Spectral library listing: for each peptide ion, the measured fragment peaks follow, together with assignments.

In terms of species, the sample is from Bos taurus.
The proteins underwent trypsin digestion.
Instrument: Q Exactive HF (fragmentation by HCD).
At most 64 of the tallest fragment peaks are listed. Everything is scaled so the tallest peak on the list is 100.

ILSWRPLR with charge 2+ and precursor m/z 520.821
110.072: 27,
120.081: 23,
127.087: 74,
129.103: 22,
130.086: 13,
136.076: 22,
147.113: 30,
149.045: 46,
150.045: 11,
155.082: 58,
159.091: 28 imm. W,
167.055: 9,
169.133: 11,
171.075: 9,
173.128: 12,
175.119: 78 y1,
197.129: 9,
199.180: 64 a2,
201.124: 10,
221.086: 10,
227.175: 33 b2,
227.482: 9,
244.167: 9,
248.162: 10,
252.136: 9,
260.198: 10,
281.051: 56,
283.050: 24,
291.169: 9,
294.181: 15,
299.062: 57,
301.060: 24,
326.964: 8,
327.965: 11,
330.167: 12,
344.976: 13,
345.975: 15,
346.970: 10,
385.256: 21 y3,
407.737: 13 y6^2,
413.204: 19,
416.037: 20,
417.035: 14,
464.280: 19 y7^2,
511.810: 11,
526.286: 35,
611.380: 13,
612.305: 14,
639.369: 17,
656.379: 10,
690.405: 23,
700.379: 10,
710.408: 10 y5-NH3,
754.441: 9,
789.466: 11,
797.442: 97 y6-NH3,
814.454: 17,
838.534: 22 a7,
866.530: 13 b7,
867.516: 10,
868.504: 10,
884.532: 9,
886.524: 100,
910.526: 34 y7-NH3
How sure: 0.95